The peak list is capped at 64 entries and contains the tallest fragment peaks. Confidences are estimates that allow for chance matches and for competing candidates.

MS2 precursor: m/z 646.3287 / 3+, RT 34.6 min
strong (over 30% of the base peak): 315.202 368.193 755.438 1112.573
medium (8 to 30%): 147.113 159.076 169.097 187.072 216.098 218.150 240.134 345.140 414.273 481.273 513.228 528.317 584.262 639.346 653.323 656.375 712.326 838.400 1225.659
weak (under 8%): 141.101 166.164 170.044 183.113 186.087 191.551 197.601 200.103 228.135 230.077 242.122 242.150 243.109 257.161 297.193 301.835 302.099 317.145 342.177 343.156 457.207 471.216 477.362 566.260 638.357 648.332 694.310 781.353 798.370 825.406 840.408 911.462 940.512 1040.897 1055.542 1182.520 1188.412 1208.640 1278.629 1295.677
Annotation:
m/z 147.113: y1+
m/z 218.150: y2+
m/z 315.202: y3+
m/z 414.273: y4+
m/z 528.317: y5+
m/z 656.375: y6+
m/z 755.438: y7+
m/z 940.512: y9+
m/z 1055.542: y10+
m/z 1112.573: y11+
m/z 1225.659: y12+
m/z 159.076: b2+
m/z 216.098: b3+
m/z 345.140: b4+
m/z 513.228: b6+
m/z 584.262: b7+
m/z 712.326: b8+
m/z 825.406: b9+
m/z 1182.520: b13+
m/z 297.193: y3-H2O+
m/z 639.346: y6-NH3+
m/z 1208.640: y12-NH3+
m/z 566.260: b7-H2O+
m/z 694.310: b8-H2O+
m/z 317.145: a4+
m/z 141.101: PA-CO internal
m/z 169.097: PA internal
m/z 186.087: GQ internal
m/z 187.072: GE internal
m/z 200.103: AQ internal
m/z 228.135: QV internal
m/z 230.077: GDG internal
m/z 240.134: PAA internal
m/z 242.150: QI internal
m/z 243.109: QN internal
m/z 342.177: VQN internal
m/z 368.193: PAAQ internal
m/z 481.273: PAAQI internal
First choice: SAGEPAAQIGDGQVQNVPAK
Assignment confidence: 99%
Share of listed intensity explained: 83%
Bonds covered: 16 of 19
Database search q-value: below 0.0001
Source protein: DUF7907 domain-containing protein (SMACR_01984, A0A8S8ZJS3)
Organism: Sordaria macrospora
Precursor neutral mass: 1935.964 Da
Order taken from the database: S1-A2, P5-A6, G12-Q13

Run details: Biological source: Sordaria macrospora. Sample details: strain: R19027 (wild type); genotype: wild type; genome: PRJNA391581; material: mycelium; time: 7 days; medium: BMM liquid medium; method: trypsin digestion, pH 8. Cleavage enzyme: trypsin.